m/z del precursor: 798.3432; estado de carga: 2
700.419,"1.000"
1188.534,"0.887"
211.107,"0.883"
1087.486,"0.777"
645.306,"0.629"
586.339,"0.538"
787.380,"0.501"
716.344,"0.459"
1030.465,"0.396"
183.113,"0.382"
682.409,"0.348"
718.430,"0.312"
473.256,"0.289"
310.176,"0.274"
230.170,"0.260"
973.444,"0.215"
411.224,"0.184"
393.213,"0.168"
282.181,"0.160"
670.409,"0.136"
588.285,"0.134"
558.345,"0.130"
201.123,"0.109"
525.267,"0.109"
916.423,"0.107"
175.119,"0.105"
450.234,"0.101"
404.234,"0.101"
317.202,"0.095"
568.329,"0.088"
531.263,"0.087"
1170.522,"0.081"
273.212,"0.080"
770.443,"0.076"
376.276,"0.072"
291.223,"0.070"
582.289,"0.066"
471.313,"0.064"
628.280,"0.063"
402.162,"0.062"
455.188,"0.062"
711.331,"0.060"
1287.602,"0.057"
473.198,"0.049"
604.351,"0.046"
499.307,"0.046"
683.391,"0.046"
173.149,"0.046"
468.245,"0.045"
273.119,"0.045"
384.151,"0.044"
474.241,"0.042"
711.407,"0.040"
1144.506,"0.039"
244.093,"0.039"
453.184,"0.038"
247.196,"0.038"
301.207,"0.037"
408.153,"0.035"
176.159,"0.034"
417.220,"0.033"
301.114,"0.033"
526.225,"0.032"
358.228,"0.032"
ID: (+42.01)-S(+79.97)VVTGGGEAAGGGGGGGAR
Conf.: confident, 99%
Not ruled out: none
Modified residues: acetylation on the N-terminus and phosphorylation on S1
Chemical formula: C59H99N22O28P
Matched intensity: 59%
Cleavages seen: 14 of 18
Source protein: Protein phosphatase 1 regulatory subunit 14C (Ppp1r14c, Q8R4S0)
Taxon: Mus musculus
Observed mass: 1594.672 Da
Ions assigned: 175.119 is y1; 417.220 is y5; 474.241 is y6; 531.263 is y7; 588.285 is y8; 645.306 is y9; 716.344 is y10; 787.380 is y11; 916.423 is y12; 973.444 is y13; 1030.465 is y14; 1087.486 is y15; 1188.534 is y16; 1287.602 is y17; 408.153 is b3; 628.280 is y9-NH3; 1170.522 is y16-H2O; 211.107 is b2-H3PO4; 310.176 is b3-H3PO4; 411.224 is b4-H3PO4; 468.245 is b5-H3PO4; 525.267 is b6-H3PO4; 582.289 is b7-H3PO4; 711.331 is b8-H3PO4; 183.113 is VT-H2O internal; 201.123 is VT internal; 244.093 is GGE internal; 273.119 is TGGG internal; 301.114 is GGGE internal

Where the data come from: Sampled organism(s): Mus musculus. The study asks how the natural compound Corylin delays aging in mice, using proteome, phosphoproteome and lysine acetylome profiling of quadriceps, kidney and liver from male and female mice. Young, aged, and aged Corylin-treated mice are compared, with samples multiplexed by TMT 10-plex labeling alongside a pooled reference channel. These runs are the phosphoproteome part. Tissue proteins extracted, trypsin digested, TMT 10-plex labeled and pooled; acetyl-lysine immunoaffinity enrichment, then TiO2 phosphopeptide enrichment of flow-through; 2D nanoLC-MS/MS on Dionex UltiMate 3000 with Orbitrap Fusion Lumos, MS2 quantification. Experimental condition: strain: C57BL/6J; material: quadriceps muscle; extract: TiO2 phosphopeptide enrichment (acetyl-lysine flow-through); sex: female; mixed groups: young, aged, aged + Corylin, pooled reference. The proteins were cleaved with trypsin. Instrument: Orbitrap Fusion Lumos.